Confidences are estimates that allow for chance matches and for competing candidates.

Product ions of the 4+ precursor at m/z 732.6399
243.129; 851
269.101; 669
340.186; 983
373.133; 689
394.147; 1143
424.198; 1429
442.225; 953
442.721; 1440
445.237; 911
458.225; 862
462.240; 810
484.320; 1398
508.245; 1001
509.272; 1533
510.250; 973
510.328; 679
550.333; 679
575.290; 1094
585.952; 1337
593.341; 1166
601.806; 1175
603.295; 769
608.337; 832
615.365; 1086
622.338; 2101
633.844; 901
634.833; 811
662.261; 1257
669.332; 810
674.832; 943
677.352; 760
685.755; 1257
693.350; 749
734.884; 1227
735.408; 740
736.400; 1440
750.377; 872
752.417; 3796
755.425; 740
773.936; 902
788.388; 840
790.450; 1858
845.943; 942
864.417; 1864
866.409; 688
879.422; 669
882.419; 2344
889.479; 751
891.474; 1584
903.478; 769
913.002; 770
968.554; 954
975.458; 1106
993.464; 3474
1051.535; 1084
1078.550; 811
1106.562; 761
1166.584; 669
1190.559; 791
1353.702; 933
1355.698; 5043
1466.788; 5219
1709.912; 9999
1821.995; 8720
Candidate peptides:
1) EHGALLEDQLLEILSTIYHHMPVLR (prob. 0.99)
Modified residues: none
Formula: C132H211N35O38S
Theoretical neutral mass: 2926.5375 Da
Intensity explained: 42%
Residues the ladder does not order: E1-L5, L6-E7, D8-Q9, L11-E12, T16-Y18, P22-R25
Assigned peaks:
243.129; 851 (?)
269.101; 669 (?)
340.186; 983 (?)
373.133; 689 (EDQ internal)
394.147; 1143 (?)
424.198; 1429 (b8-18^2)
442.225; 953 (?)
442.721; 1440 (?)
445.237; 911 (y7^2)
458.225; 862 (?)
462.240; 810 (?)
484.320; 1398 (y4)
508.245; 1001 (b5)
509.272; 1533 (?)
510.250; 973 (?)
510.328; 679 (?)
550.333; 679 (?)
575.290; 1094 (?)
585.952; 1337 (?)
593.341; 1166 (?)
601.806; 1175 (b11-17^2)
603.295; 769 (?)
608.337; 832 (?)
615.365; 1086 (y5)
622.338; 2101 (?)
633.844; 901 (y10^2)
634.833; 811 (?)
662.261; 1257 (?)
669.332; 810 (?)
674.832; 943 (b12^2)
677.352; 760 (y11^2)
685.755; 1257 (?)
693.350; 749 (?)
734.884; 1227 (?)
735.408; 740 (y6-17)
736.400; 1440 (?)
750.377; 872 (b7)
752.417; 3796 (y6)
755.425; 740 (?)
773.936; 902 (?)
788.388; 840 (?)
790.450; 1858 (y13^2)
845.943; 942 (y14-18^2)
864.417; 1864 (?)
866.409; 688 (?)
879.422; 669 (?)
882.419; 2344 (?)
889.479; 751 (y7)
891.474; 1584 (?)
903.478; 769 (?)
913.002; 770 (?)
968.554; 954 (?)
975.458; 1106 (b9-18)
993.464; 3474 (b9)
1051.535; 1084 (?)
1078.550; 811 (a10)
1106.562; 761 (b10)
1166.584; 669 (?)
1190.559; 791 (?)
1353.702; 933 (y11)
1355.698; 5043 (?)
1466.788; 5219 (y12)
1709.912; 9999 (?)
1821.995; 8720 (y15)

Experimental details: The specimen is from Mus musculus. Recorded for this sample: material: sperm from caudal epididymis; time: 8 weeks old; multiplexed genotypes: Tmem232 knockout and wild type. Digestion enzyme: trypsin. The spectra were recorded on timsTOF Pro. Note that fragments of known charge are reported as if singly charged.